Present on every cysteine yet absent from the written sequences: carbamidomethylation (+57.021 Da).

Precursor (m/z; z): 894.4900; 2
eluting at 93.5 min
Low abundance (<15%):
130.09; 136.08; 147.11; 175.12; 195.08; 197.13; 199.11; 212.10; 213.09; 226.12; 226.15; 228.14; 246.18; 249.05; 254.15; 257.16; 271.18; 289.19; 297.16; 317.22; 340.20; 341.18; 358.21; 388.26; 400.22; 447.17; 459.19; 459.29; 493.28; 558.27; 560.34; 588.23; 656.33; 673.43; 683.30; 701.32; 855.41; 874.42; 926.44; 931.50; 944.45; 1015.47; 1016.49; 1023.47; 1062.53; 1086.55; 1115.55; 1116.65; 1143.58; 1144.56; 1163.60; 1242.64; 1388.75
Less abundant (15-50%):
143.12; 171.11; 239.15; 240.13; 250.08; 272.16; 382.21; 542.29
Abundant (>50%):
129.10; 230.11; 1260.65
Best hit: GLTQKPTMEEITAAAVK
Match confidence: 90%
PTMs: none
Calculated mass: 1786.9499 Da
Mass error: +8.7 ppm
Matched intensity: 68%
Protein: Antigen peptide transporter 1 (TAP1, Q03518)
Protein positions: 602-618
Measured neutral mass: 1786.965 Da
What each peak is: 129.10 [y1-H2O], 130.09 [y1-NH3], 143.12 [a2], 147.11 [y1], 171.11 [b2], 199.11 [PT internal], 212.10 [TQ-H2O internal], 226.15 [KP internal], 230.11 [TQ internal], 246.18 [y2], 254.15 [b3-H2O], 257.16 [QK internal], 272.16 [b3], 317.22 [y3], 340.20 [TQK-H2O internal], 358.21 [TQK internal], 382.21 [b4-H2O], 388.26 [y4], 400.22 [b4], 459.19 [PTME internal], 459.29 [y5], 558.27 [b10 2+], 560.34 [y6], 588.23 [PTMEE internal], 656.33 [b12-H2O 2+], 673.43 [y7], 701.32 [PTMEEI internal], 931.50 [y9], 1115.55 [b10], 1163.60 [y11], 1242.64 [y12-H2O], 1260.65 [y12], 1388.75 [y13]

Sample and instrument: The sample analysed here came from Homo sapiens. Fragment ions were generated by HCD.